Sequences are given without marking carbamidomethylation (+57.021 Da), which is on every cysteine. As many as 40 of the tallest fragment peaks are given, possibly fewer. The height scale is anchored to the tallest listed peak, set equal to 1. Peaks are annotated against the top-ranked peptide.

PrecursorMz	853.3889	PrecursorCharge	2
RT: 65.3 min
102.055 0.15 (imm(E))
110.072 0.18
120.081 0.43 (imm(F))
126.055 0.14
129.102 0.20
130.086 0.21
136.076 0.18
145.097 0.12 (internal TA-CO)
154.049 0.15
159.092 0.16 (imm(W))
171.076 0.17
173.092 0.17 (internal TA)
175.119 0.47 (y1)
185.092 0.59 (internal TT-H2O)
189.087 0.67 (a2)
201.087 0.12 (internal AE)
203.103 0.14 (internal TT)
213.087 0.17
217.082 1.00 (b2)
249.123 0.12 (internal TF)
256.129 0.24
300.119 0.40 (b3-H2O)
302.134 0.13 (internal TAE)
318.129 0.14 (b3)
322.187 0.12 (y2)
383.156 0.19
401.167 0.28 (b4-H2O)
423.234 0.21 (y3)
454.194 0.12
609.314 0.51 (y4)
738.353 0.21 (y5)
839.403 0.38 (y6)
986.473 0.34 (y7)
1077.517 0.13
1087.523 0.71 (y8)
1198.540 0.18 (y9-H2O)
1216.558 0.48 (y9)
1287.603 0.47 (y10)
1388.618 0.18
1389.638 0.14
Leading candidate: SETTAETFTEWTFR
Probability: 0.99
Mods: none | Chemical formula: C76H108N18O27 | Precursor mass error: +0.1 ppm | Matched intensity: 78% | Cleavages seen: 12 of 13 | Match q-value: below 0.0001 | Species: Mus musculus | Order not fixed by the main ion series: S1-E2

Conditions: The biological source of the sample is Mus musculus. Conditions of this sample: strain: C57BL/6J; material: hippocampus; time: 7 days after status epilepticus induction. Enzyme used for proteolysis: trypsin. The instrument used was Q Exactive.